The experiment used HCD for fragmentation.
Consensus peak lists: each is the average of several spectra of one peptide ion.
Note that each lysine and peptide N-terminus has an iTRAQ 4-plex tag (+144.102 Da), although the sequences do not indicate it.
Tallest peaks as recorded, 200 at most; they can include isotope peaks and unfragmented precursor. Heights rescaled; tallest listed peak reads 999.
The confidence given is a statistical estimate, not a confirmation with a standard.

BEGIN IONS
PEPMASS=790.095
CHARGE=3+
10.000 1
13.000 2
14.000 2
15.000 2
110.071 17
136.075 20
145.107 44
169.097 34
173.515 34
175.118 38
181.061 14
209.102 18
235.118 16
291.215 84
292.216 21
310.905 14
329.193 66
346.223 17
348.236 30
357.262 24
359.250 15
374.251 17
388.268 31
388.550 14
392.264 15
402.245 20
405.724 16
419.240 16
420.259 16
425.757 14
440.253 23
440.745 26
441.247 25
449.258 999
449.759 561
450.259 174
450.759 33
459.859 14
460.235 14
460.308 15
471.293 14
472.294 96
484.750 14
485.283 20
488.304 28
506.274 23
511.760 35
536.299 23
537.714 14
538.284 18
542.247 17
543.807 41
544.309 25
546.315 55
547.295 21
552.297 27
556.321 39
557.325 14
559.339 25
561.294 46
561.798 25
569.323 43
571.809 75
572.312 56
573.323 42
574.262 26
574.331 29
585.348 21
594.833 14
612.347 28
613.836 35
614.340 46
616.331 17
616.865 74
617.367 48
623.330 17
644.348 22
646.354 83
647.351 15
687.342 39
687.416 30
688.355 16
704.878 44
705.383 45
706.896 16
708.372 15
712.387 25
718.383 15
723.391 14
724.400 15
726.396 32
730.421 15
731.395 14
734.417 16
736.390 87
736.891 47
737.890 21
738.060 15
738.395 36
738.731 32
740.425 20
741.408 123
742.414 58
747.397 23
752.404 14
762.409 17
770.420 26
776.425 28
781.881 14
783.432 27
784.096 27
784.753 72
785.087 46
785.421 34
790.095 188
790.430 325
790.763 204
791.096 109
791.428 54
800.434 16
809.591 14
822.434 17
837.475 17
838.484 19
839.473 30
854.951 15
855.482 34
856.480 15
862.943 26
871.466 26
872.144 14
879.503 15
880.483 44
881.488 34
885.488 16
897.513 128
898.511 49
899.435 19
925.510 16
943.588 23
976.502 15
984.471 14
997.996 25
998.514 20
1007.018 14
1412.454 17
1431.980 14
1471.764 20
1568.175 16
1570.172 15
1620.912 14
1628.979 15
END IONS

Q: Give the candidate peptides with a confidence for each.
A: VLMATNRPDTLDPALMRPGR
Posterior probability: 99%
Next best: none close

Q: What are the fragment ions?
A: tag ion 145.107; int(PA) 169.097; y1 175.118; y3 329.193; b2 357.262; y8-NH3^2 440.745; y8-NH3^2 isotope 441.247; y8^2 449.258; y8^2 isotope 449.759; y8^2 2nd isotope 450.259; y8^2 3rd isotope 450.759; a3 460.308; b3 488.304; int(PDTLD) 542.247; b4 559.339; int(PALMR) 569.323; b9^2 571.809; b9^2 isotope 572.312; y11^2 613.836; y11^2 isotope 614.340; y5 616.331; y6-NH3 712.387; b12^2 736.390; b12^2 isotope 736.891; y7-NH3 783.432; precursor-H2O^3 784.096; precursor^3 790.095; precursor^3 isotope 790.430; precursor^3 2nd isotope 790.763; precursor^3 3rd isotope 791.096; y15^2 854.951; y8-NH3 880.483; y8-NH3 isotope 881.488; y8 897.513; y8 isotope 898.511; y18-NH3^2 997.996; y18-NH3^2 isotope 998.514; b12 1471.764

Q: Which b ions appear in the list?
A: b2, b3, b4, b9 and b12.

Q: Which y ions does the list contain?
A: y1, y3, y5, y8, y11 and y15.

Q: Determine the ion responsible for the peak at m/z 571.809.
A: m/z 571.809 = b9^2; the first 9 residues (VLMATNRPD), charge 2+.